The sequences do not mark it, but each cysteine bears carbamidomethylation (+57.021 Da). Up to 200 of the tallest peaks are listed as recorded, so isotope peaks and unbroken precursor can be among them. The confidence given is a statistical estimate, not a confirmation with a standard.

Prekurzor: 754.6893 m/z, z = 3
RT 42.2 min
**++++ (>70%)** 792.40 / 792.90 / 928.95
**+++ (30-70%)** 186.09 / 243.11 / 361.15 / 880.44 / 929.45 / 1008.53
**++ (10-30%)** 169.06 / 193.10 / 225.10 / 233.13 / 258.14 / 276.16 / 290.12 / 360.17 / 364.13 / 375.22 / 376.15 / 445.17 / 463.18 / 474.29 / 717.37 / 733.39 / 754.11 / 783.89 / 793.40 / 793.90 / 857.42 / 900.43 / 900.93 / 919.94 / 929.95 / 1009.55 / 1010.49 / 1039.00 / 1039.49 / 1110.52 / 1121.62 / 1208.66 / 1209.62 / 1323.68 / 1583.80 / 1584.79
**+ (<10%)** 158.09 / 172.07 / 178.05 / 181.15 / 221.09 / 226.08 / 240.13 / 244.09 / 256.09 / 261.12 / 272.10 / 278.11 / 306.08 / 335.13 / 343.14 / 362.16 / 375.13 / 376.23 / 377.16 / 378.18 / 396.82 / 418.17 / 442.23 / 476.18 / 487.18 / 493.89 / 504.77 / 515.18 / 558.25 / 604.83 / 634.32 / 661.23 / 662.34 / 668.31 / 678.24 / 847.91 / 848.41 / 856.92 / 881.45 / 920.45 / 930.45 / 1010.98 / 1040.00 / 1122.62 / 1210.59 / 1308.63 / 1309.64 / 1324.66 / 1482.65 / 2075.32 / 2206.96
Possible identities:
  ANGYGSEPYDSIKYNEVVEK (prob. 0.99)
Precursor error: -1.2 ppm | Matched intensity: 71% | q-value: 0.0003 | Neutral mass: 2261.046 Da | Order not shown by the fragments: A1-N2, P8-Y9, N15-E16, E19-K20
Marked peaks:
  158.09 a2
  169.06 b2-NH3
  172.07 internal-NG
  186.09 b2
  193.10 internal-GY-CO
  221.09 internal-GY
  225.10 b3-H2O
  226.08 b3-NH3
  233.13 internal-PY-CO
  243.11 b3
  244.09 internal-NE
  258.14 y2-H2O
  261.12 internal-PY
  276.16 y2
  278.11 internal-YN
  335.13 internal-NGY
  375.22 y3
  376.15 internal-PYD
  376.23 y3 isotope
  377.16 internal-PYD isotope
  442.23 internal-NEVV
  463.18 internal-PYDS
  474.29 y4
  504.77 y8²⁺
  604.83 y10²⁺
  662.34 y11²⁺
  717.37 y6
  783.89 y13-NH3²⁺
  792.40 y13²⁺
  792.90 y13²⁺ isotope
  793.40 y13²⁺ 2nd isotope
  793.90 y13²⁺ 3rd isotope
  847.91 y14-H2O²⁺
  848.41 y14-H2O²⁺ isotope
  856.92 y14²⁺
  857.42 y14²⁺ isotope
  880.44 y7
  881.45 y7 isotope
  900.43 y15²⁺
  900.93 y15²⁺ isotope
  919.94 y16-H2O²⁺
  928.95 y16²⁺
  929.45 y16²⁺ isotope
  929.95 y16²⁺ 2nd isotope
  930.45 y16²⁺ 3rd isotope
  1008.53 y8
  1010.49 y17²⁺
  1010.98 y17²⁺ isotope
  1039.00 y18²⁺
  1121.62 y9
  1122.62 y9 isotope
  1208.66 y10
  1323.68 y11
  1583.80 y13
  1584.79 y13 isotope

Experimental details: The sample comes from Arabidopsis thaliana. Conditions of this sample: strain: Col-0; material: seedlings; time: 2 weeks old. Protease used: trypsin. Acquisition details: instrument Q Exactive, fragmentation HCD.